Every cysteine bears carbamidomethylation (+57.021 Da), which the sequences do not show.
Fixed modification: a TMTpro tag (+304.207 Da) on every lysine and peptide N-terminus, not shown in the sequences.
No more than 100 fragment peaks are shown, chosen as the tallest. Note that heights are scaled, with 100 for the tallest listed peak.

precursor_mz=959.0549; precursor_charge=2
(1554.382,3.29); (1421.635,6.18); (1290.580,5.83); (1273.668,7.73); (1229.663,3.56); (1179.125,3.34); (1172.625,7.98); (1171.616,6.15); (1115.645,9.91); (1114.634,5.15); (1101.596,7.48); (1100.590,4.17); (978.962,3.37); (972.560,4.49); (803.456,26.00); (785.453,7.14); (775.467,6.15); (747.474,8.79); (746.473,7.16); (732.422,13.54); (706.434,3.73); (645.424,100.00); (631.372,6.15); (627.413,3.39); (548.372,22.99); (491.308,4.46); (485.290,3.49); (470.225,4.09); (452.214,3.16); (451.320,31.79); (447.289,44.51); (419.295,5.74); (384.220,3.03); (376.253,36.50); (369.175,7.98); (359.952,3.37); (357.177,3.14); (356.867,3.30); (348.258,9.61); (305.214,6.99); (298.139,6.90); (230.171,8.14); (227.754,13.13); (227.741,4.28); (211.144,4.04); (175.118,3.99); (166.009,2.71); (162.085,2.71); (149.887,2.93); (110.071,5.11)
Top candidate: AAPSTAPAEATPPK
Estimated probability: 99%
Modifications: only the fixed ones
Formula: C73[13C]14H143N17[15N]4O26
Precursor mass error: +4.6 ppm
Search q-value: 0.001
Protein: BAG family molecular chaperone regulator 3 (BAG3, O95817)
Organism: Homo sapiens
Precursor neutral mass: 1916.095 Da
Stretches of unproven order: P3-S4, P7-E9
Fragment matches:
internal PAE: 298.139
intact tag: 305.214
a1: 348.258
internal APST: 357.177
internal APAE: 369.175
b1: 376.253
a2: 419.295
b2: 447.289
y1: 451.320
internal PAEAT: 470.225
y2: 548.372
y3-H2O: 627.413
b4: 631.372
y3: 645.424
b5: 732.422
y4: 746.473
a6: 775.467
b6-H2O: 785.453
b6: 803.456
b9: 1100.590
y8: 1114.634

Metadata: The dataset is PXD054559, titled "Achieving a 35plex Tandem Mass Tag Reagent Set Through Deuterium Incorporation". The sample was sourced from Homo sapiens. Sample details: material: cells. The protease used was trypsin. Fragmented by HCD.